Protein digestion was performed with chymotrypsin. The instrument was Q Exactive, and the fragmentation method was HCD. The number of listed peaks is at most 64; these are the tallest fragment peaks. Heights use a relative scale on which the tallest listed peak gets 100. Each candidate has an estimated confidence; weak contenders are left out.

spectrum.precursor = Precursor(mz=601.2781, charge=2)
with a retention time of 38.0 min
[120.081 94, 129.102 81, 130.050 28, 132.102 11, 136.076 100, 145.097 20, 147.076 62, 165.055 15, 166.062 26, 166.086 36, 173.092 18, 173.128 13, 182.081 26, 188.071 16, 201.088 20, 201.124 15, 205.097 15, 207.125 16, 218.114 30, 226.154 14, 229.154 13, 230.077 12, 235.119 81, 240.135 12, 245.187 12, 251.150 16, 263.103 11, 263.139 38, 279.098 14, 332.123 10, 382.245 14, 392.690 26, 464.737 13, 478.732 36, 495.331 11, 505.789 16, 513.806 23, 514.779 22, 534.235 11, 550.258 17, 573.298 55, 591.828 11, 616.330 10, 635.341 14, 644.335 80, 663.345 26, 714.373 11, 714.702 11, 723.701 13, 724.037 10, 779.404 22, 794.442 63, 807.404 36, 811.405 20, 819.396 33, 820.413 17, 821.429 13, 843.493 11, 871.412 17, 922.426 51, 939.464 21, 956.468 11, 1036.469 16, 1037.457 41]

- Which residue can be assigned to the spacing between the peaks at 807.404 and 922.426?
  A difference of 115.022 is observed; it matches aspartate (D), residue mass 115.027.

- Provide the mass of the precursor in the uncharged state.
  1200.542 Da [(m/z − 1.00728) × 2].

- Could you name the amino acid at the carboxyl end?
  Phenylalanine (F)

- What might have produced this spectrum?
  RTSIDAYDNF (0.99)

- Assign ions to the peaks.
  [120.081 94 [immonium F], 129.102 81 [?], 130.050 28 [?], 132.102 11 [?], 136.076 100 [immonium Y], 145.097 20 [?], 147.076 62 [?], 165.055 15 [?], 166.062 26 [?], 166.086 36 [y1], 173.092 18 [?], 173.128 13 [?], 182.081 26 [?], 188.071 16 [?], 201.088 20 [?], 201.124 15 [?], 205.097 15 [?], 207.125 16 [?], 218.114 30 [?], 226.154 14 [?], 229.154 13 [?], 230.077 12 [?], 235.119 81 [?], 240.135 12 [?], 245.187 12 [?], 251.150 16 [?], 263.103 11 [y2-NH3], 263.139 38 [?], 279.098 14 [?], 332.123 10 [?], 382.245 14 [?], 392.690 26 [?], 464.737 13 [?], 478.732 36 [?], 495.331 11 [?], 505.789 16 [?], 513.806 23 [?], 514.779 22 [?], 534.235 11 [?], 550.258 17 [?], 573.298 55 [b5], 591.828 11 [?], 616.330 10 [?], 635.341 14 [?], 644.335 80 [b6], 663.345 26 [?], 714.373 11 [?], 714.702 11 [?], 723.701 13 [?], 724.037 10 [?], 779.404 22 [a7], 794.442 63 [?], 807.404 36 [b7], 811.405 20 [?], 819.396 33 [?], 820.413 17 [?], 821.429 13 [?], 843.493 11 [?], 871.412 17 [?], 922.426 51 [b8], 939.464 21 [?], 956.468 11 [?], 1036.469 16 [b9], 1037.457 41 [?]]
Likely co-fragmented peptide: TAPHPSDIHLL (2+), giving y1 132.10, b2 173.09, y2 245.19, y3 382.25, y4 495.33, y7 794.44, b8 819.40